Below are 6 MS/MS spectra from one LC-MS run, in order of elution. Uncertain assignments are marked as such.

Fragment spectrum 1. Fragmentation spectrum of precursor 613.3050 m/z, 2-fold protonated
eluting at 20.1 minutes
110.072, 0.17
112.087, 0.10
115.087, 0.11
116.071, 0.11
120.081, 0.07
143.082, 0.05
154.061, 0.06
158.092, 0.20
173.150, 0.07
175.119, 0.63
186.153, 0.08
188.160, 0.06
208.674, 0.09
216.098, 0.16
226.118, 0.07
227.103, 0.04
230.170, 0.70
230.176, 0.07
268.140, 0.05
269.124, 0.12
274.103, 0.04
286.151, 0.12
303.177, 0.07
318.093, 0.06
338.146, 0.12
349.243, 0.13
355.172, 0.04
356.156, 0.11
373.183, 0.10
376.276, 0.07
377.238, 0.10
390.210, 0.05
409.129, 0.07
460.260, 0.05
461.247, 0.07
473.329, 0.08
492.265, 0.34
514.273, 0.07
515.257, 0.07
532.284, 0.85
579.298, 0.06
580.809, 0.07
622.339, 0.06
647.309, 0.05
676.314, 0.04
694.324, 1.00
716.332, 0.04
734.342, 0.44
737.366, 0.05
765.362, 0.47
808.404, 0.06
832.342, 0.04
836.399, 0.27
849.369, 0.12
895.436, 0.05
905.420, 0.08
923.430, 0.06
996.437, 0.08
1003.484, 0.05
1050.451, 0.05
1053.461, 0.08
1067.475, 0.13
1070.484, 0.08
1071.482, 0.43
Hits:
1. [+229.1629]-FDSDAASQR, 0.99
Error: +1.4 ppm; Protein match: HLA class I histocompatibility antigen, A alpha chain (HLA-A, P04439); Protein positions: 60-68; Organism: Homo sapiens
Matched peaks: 112.087 R-NH3 immonium; 115.087 internal AA-CO; 120.081 F immonium; 143.082 internal AA; 158.092 y1-NH3; 175.119 y1; 216.098 internal SQ; 230.170 tag ion; 274.103 internal SDA; 286.151 y2-NH3; 303.177 y2; 318.093 internal DSD; 349.243 a1; 373.183 y3-NH3; 377.238 b1; 390.210 y3; 461.247 y4; 492.265 b2; 514.273 y5-H2O; 515.257 y5-NH3; 532.284 y5; 579.298 b3; 647.309 y6; 676.314 b4-H2O; 694.324 b4; 716.332 y7-H2O; 734.342 y7; 737.366 a5; 765.362 b5; 808.404 a6; 832.342 y8-NH3; 836.399 b6; 849.369 y8; 895.436 a7; 905.420 b7-H2O; 923.430 b7

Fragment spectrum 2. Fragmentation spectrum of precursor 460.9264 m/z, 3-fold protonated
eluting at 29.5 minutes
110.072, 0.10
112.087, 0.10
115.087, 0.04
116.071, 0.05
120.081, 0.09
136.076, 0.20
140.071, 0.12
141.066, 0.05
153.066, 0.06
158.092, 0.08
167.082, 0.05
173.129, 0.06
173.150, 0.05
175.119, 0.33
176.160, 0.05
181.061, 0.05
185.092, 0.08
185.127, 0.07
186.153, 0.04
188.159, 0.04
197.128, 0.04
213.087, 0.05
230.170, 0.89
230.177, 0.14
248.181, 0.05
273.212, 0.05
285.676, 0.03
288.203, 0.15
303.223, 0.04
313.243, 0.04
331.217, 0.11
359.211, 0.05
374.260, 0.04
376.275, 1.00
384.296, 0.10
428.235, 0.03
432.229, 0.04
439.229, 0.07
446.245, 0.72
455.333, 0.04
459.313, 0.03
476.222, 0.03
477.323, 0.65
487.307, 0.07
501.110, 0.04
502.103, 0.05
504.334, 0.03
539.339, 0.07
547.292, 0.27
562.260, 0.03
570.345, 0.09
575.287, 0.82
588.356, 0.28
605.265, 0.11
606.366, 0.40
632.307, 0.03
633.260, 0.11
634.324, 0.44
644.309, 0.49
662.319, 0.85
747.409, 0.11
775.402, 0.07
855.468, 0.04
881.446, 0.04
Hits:
1. [+229.1629]-TDESIETK[+229.1629], 0.99
Error: +1.7 ppm; Protein match: Succinate dehydrogenase assembly factor 2, mitochondrial (SDHAF2, Q9NX18); Protein positions: 59-66; Organism: Homo sapiens
Matched peaks: 230.170 tag ion; 303.223 a1; 331.217 b1; 376.275 y1; 428.235 b2-H2O; 446.245 b2; 459.313 y2-H2O; 477.323 y2; 547.292 a3; 575.287 b3; 588.356 y3-H2O; 606.366 y3; 634.324 a4; 644.309 b4-H2O; 662.319 b4; 747.409 a5; 775.402 b5

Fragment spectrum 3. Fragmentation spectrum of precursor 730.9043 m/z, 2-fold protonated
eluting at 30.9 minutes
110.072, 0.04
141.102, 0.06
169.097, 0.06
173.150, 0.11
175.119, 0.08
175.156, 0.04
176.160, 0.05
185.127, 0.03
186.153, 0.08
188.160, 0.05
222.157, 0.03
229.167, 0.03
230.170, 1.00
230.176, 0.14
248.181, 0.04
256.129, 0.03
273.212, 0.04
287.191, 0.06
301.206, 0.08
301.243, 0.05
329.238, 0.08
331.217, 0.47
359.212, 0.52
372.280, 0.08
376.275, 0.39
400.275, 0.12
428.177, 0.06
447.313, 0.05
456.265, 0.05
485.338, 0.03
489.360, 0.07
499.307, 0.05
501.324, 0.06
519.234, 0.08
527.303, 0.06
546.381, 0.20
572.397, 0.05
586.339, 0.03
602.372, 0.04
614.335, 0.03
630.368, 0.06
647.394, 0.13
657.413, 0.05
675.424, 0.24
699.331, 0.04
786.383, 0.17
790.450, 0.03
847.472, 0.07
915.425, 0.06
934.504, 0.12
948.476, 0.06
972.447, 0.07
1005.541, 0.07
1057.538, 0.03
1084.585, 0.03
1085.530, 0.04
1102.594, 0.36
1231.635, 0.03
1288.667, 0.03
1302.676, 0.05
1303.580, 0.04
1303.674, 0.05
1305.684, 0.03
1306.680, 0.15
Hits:
1. [+229.1629]-EPASGDEGIK[+229.1629], 0.99
Error: +1.1 ppm; Protein match: Proliferation marker protein Ki-67 (MKI67, P46013); Protein positions: 2635-2644; Organism: Homo sapiens
Matched peaks: 141.102 internal PA-CO; 169.097 internal PA; 230.170 tag ion; 256.129 internal PAS; 331.217 a1; 359.212 b1; 376.275 y1; 428.177 internal PASGD; 456.265 b2; 489.360 y2; 499.307 a3; 527.303 b3; 546.381 y3; 586.339 a4; 614.335 b4; 657.413 y4-H2O; 675.424 y4; 786.383 b6; 790.450 y5; 847.472 y6; 915.425 b7; 934.504 y7; 972.447 b8; 1005.541 y8; 1057.538 a9; 1084.585 y9-H2O; 1085.530 b9; 1102.594 y9

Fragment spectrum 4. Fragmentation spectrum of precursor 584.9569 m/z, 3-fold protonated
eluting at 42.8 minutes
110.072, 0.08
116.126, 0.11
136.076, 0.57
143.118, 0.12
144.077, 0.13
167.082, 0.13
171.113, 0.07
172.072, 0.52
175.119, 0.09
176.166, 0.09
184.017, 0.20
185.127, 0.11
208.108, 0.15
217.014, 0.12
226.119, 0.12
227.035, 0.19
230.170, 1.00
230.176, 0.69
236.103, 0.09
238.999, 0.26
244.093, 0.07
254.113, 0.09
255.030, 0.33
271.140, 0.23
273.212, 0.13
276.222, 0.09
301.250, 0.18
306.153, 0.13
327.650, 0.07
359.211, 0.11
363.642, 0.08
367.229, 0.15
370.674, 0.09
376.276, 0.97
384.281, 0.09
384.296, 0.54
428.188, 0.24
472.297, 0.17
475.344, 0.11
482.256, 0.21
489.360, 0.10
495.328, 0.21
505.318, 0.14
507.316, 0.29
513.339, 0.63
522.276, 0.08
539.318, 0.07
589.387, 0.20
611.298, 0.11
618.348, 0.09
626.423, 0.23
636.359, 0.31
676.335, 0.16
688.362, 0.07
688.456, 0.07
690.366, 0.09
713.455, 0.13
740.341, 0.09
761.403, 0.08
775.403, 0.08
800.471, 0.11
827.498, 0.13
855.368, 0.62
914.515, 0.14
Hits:
1. [+229.1629]-HDEEDYVEMK[+229.1629], 0.99
Error: +2.7 ppm; Protein match: Sin3 histone deacetylase corepressor complex component SDS3 (SUDS3, Q9H7L9); Protein positions: 60-69; Organism: Homo sapiens
Matched peaks: 110.072 H immonium; 136.076 Y immonium; 230.170 tag ion; 306.153 b3^2; 359.211 y4-H2O^2; 367.229 b1; 370.674 b4^2; 376.276 y1; 428.188 b5^2; 482.256 b2; 507.316 y2; 611.298 b3; 618.348 y3-H2O; 636.359 y3; 740.341 b4; 855.368 b5

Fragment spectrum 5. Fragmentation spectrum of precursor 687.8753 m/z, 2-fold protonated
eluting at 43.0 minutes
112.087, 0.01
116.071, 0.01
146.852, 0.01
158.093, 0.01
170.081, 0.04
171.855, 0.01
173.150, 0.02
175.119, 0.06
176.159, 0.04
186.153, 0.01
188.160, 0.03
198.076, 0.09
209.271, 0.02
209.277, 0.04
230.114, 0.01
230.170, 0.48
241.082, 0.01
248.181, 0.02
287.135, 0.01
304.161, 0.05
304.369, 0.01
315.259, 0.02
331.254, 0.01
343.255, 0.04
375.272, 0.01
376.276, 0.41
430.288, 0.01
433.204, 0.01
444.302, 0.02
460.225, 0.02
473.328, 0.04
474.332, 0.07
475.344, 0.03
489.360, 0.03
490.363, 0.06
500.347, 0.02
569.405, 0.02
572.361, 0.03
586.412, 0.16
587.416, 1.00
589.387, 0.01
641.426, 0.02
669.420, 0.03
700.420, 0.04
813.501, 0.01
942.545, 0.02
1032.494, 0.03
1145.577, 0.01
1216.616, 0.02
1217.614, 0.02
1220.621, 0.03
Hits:
1. [+229.1629]-LTQQLEEER, 0.90
Error: +0.5 ppm; Protein match: Shootin-1 (SHTN1, A0MZ66); Protein positions: 272-280; Organism: Homo sapiens
Matched peaks: 112.087 R-NH3 immonium; 158.093 y1-NH3; 175.119 y1; 230.170 tag ion; 287.135 y2-NH3; 304.161 y2; 315.259 a1; 343.255 b1; 433.204 y3; 444.302 b2; 572.361 b3; 700.420 b4; 813.501 b5; 942.545 b6; 1032.494 y8

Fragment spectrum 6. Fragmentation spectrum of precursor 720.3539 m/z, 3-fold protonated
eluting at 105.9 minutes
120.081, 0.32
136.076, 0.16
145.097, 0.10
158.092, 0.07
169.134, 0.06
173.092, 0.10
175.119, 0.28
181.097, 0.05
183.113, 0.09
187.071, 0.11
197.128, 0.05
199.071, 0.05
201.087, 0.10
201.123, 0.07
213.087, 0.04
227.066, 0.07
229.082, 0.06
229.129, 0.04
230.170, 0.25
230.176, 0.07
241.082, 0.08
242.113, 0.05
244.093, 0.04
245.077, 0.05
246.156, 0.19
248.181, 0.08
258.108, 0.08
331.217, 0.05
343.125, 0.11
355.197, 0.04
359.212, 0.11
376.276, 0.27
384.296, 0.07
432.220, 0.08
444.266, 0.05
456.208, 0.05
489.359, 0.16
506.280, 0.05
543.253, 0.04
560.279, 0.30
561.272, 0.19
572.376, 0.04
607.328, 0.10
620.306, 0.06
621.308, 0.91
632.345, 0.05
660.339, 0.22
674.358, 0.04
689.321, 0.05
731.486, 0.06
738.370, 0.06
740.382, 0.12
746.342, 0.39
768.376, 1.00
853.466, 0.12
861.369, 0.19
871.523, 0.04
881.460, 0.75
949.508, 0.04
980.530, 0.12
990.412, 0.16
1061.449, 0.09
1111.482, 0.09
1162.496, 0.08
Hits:
1. [+229.1629]-DVYMEEDVYQLQELR, 0.75
2. none of these, 0.25
Matched peaks: 136.076 Y immonium; 158.092 y1-NH3; 175.119 y1; 230.170 tag ion; 444.266 b2; 607.328 b3; 738.370 b4; 949.508 y7; 1111.482 b7

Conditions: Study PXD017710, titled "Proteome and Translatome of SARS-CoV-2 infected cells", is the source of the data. This sample is of Homo sapiens origin. The sample: run type: fraction series; material: cells; fraction: 1. Protease used: trypsin. MS/MS on Q Exactive HF, fragmentation by HCD.